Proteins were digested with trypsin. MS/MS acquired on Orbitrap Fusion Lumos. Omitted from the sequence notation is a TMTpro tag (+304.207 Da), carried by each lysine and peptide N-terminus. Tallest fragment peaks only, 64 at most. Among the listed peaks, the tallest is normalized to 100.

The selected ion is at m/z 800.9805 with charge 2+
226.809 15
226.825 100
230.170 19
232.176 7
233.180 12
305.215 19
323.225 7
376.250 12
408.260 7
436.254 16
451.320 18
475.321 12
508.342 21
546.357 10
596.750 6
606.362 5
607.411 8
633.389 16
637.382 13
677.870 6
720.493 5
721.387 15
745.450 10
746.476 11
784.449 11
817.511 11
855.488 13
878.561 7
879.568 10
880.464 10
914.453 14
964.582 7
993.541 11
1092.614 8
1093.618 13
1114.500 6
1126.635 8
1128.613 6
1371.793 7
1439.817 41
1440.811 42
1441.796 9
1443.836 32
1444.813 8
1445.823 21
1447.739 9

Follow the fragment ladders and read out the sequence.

The precursor sits at m/z 800.9805 with charge 2+, so the neutral mass is 1599.946 Da.

The y ions, taken from the C-terminus, build up from water plus a proton (19.018):
y1 451.320: +432.302 = K(+304.21)
y ion 637.382: +186.062 = possibly W, or A + D, or E + G
y ion 784.449: +147.067 = F
y ion 855.488: +71.039 = A
y ion 1126.635: +271.147 = possibly D + R
Between the last y ion and the whole peptide (MH+): 474.32 = possibly A + V, or G + L/I, after taking off the terminal +304.21

Here is the b series, read from the N-terminus and starting from a proton (1.007):
b1 376.250: +375.243 = A with the terminal +304.21
b2 475.321: +99.071 = V
b3 546.357: +71.036 = A
b4 633.389: +87.032 = S
b5 746.476: +113.087 = L/I
b6 817.511: +71.035 = A
b7 964.582: +147.071 = F
MH+ minus water minus the last b ion: 618.36 = a gap, left open

These steps get as far as AVASLAF[186.062]K, leaving the gaps open. L = Leu or Ile.

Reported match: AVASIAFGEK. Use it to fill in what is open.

186.062: GE, 186.064 by calculation
The peptide's calculated mass is 1599.948 Da.

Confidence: fairly high, 90%
Competing matches: AVASIAFEGK (very low, 5%)
Interpreted peaks (best match):
451.32	y1
637.38	y3
784.45	y4
855.49	y5
1126.64	y8
376.25	b1
475.32	b2
546.36	b3
633.39	b4
746.48	b5
817.51	b6
964.58	b7
305.22	whole tag
Probably co-isolated: MGLDGTLVGK, 2+, precursor 799.97. Ions: y2 508.34, b3 606.36, y3 607.41, y4 720.49, b4 721.39, y6 878.56